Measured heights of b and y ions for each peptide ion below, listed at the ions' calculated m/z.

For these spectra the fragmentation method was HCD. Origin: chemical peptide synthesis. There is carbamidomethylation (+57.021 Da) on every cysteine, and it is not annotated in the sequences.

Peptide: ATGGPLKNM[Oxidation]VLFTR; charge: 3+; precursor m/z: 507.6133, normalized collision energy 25
1024.561 -- 1 y8; 985.514 -- 1 b10
896.466 -- 4 y7; 886.445 -- 2 b9
782.423 -- 1 y6; 739.410 -- 1 b8
725.398 -- 7 y13(2+); 674.874 -- 100 y12(2+)
646.363 -- 15 y11(2+); 635.388 -- 7 y5
625.367 -- 1 b7; 617.852 -- 20 y10(2+)
569.326 -- 2 y9(2+); 549.802 -- 1 b11(2+)
536.319 -- 22 y4; 512.784 -- 4 y8(2+)
497.272 -- 1 b6; 493.260 -- 2 b10(2+)
448.737 -- 1 y7(2+); 443.726 -- 7 b9(2+)
423.235 -- 16 y3; 391.715 -- 1 y6(2+)
370.208 -- 1 b8(2+); 287.135 -- 3 b4
276.167 -- 2 y2; 268.663 -- 1 y4(2+)
212.121 -- 1 y3(2+); 175.119 -- 1 y1
173.092 -- 16 b2

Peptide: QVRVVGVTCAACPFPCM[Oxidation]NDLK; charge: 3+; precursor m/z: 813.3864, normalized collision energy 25
1301.645 -- 36 b12; 1297.537 -- 10 y10
1141.615 -- 42 b11; 1137.507 -- 100 y9
893.386 -- 62 y7; 738.462 -- 14 b7
651.326 -- 12 b12(2+); 649.272 -- 42 y10(2+)
571.311 -- 32 b11(2+); 569.257 -- 57 y9(2+)
535.792 -- 36 b10(2+); 500.274 -- 12 b9(2+)
447.196 -- 15 y7(2+); 147.113 -- 10 y1

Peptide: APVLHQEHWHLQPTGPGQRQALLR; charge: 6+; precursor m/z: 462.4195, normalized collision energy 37
1098.548 -- 4 b9; 912.469 -- 4 b8
767.944 -- 2 y14(2+); 738.878 -- 9 b12(2+)
674.849 -- 7 b11(2+); 647.373 -- 14 y12(2+)
618.307 -- 17 b10(2+); 600.383 -- 10 y5
598.847 -- 10 y11(2+); 549.778 -- 5 b9(2+)
548.323 -- 56 y10(2+); 519.812 -- 55 y9(2+)
518.309 -- 3 b5; 512.299 -- 5 y14(3+)
492.921 -- 3 b12(3+); 471.286 -- 100 y8(2+)
456.738 -- 2 b8(2+); 442.775 -- 15 y7(2+)
401.287 -- 12 y3; 381.250 -- 3 b4
378.746 -- 6 y6(2+); 346.877 -- 20 y9(3+)
288.203 -- 32 y2; 268.166 -- 8 b3
175.119 -- 58 y1; 169.097 -- 16 b2